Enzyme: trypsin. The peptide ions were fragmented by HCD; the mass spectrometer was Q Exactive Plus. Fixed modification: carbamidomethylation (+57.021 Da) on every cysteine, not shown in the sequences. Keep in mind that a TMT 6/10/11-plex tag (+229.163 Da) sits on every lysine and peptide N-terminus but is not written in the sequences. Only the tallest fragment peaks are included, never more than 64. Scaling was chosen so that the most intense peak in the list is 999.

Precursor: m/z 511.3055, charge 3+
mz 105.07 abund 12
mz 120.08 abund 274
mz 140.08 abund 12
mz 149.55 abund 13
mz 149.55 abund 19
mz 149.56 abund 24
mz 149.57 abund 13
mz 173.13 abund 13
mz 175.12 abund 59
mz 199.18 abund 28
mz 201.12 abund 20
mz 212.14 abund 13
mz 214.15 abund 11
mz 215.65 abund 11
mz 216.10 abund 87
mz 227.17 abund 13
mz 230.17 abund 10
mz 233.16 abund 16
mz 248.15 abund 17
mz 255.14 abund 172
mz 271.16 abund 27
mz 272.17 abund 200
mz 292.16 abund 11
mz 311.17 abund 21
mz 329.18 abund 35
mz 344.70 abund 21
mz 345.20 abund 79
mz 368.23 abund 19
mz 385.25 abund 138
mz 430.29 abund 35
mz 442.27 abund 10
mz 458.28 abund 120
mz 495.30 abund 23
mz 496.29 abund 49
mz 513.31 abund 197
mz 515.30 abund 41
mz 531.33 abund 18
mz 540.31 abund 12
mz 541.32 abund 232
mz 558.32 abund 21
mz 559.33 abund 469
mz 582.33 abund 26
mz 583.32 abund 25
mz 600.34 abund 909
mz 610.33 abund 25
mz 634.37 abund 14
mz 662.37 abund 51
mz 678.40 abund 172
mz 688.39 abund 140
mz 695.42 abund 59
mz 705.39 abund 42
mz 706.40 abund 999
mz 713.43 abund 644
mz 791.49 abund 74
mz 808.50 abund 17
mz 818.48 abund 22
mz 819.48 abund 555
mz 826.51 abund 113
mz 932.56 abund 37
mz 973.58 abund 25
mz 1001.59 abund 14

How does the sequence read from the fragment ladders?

Given a precursor m/z of 511.3055 and a charge of 3+, the neutral mass equals 1530.895 Da.

y series, C-terminal residue first, counted from water plus a proton (19.018):
y1 175.12: +156.10 = R
y2 272.17: +97.05 = P
y3 385.25: +113.08 = L/I
y4 513.31: +128.06 = Q
y5 600.34: +87.03 = S
y6 713.43: +113.09 = L/I
y7 826.51: +113.08 = L/I
y8 973.58: +147.07 = F
What remains between the final y ion and the whole peptide (MH+)? 558.32 = a gap, left open

For the b series, read from the N-terminus and start from a proton (1.007):
b1 345.20: +344.19 = D with the terminal +229.16
b2 458.28: +113.08 = L/I
b3 559.33: +101.05 = T
b4 706.40: +147.07 = F
b5 819.48: +113.08 = L/I
b6 932.56: +113.08 = L/I

This spectrum was matched to DITFLLSQIPR, which has a computed mass of 1530.897 Da. The steps do not tell L from I, so the letters chosen there are not shown by the ladders.

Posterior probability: 99%
Ion assignments:
120.08,Imm-F
173.13,int. LS-CO
175.12,y1
199.18,int. LL-CO
201.12,int. LS
216.10,int. SQ
227.17,int. LL
230.17,cleaved tag
255.14,y2-NH3
272.17,y2
292.16,y5-NH3++
311.17,int. LSQ-H2O
329.18,int. LSQ
345.20,b1
368.23,y3-NH3
385.25,y3
430.29,a2
442.27,int. LLSQ
458.28,b2
495.30,y4-H2O
496.29,y4-NH3
513.31,y4
531.33,a3
541.32,b3-H2O
559.33,b3
582.33,y5-H2O
583.32,y5-NH3
600.34,y5
678.40,a4
688.39,b4-H2O
695.42,y6-H2O
706.40,b4
713.43,y6
791.49,a5
808.50,y7-H2O
819.48,b5
826.51,y7
932.56,b6
973.58,y8
1001.59,b7-H2O